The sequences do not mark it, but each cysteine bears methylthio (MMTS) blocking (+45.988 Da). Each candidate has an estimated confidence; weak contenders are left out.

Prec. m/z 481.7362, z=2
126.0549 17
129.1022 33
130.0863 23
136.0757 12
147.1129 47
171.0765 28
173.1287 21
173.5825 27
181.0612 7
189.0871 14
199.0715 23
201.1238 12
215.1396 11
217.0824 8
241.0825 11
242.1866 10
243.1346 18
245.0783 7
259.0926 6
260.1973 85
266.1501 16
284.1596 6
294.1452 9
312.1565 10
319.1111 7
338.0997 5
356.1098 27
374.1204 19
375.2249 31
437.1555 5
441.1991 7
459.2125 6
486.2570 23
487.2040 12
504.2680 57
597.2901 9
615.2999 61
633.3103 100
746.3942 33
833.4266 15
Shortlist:
1. ELSEEDLK [confident, 99%]
PTMs: none | Matched intensity: 79% | Bond coverage: 7 of 7 | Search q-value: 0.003 | From protein: NAD kinase 2, mitochondrial (Nadk2, Q8C5H8) | Neutral mass: 961.458 Da | Order taken from the database: none
Peak assignments: 129.10 y1-H2O | 130.09 y1-NH3 | 147.11 y1 | 173.13 LS-CO internal | 189.09 SE-CO internal | 199.07 SE-H2O internal | 201.12 LS internal | 215.14 a2 | 217.08 SE internal | 241.08 EE-H2O internal | 242.19 y2-H2O | 243.13 b2 | 245.08 ED internal | 259.09 EE internal | 260.20 y2 | 312.16 b3-H2O | 356.11 EED-H2O internal | 374.12 EED internal | 375.22 y3 | 441.20 b4-H2O | 459.21 b4 | 486.26 y4-H2O | 487.20 EEDL internal | 504.27 y4 | 615.30 y5-H2O | 633.31 y5 | 833.43 y7

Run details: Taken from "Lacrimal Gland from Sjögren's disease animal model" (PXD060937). Sample from Mus musculus. Conditions of this sample: material: lacrimal gland; strain: BALB/c; health: healthy control; time: 38 weeks of age; extract: urea lysate, S-Trap tryptic digest. The digest was prepared with trypsin. Fragmentation was carried out by HCD, with Orbitrap Fusion ETD as the instrument.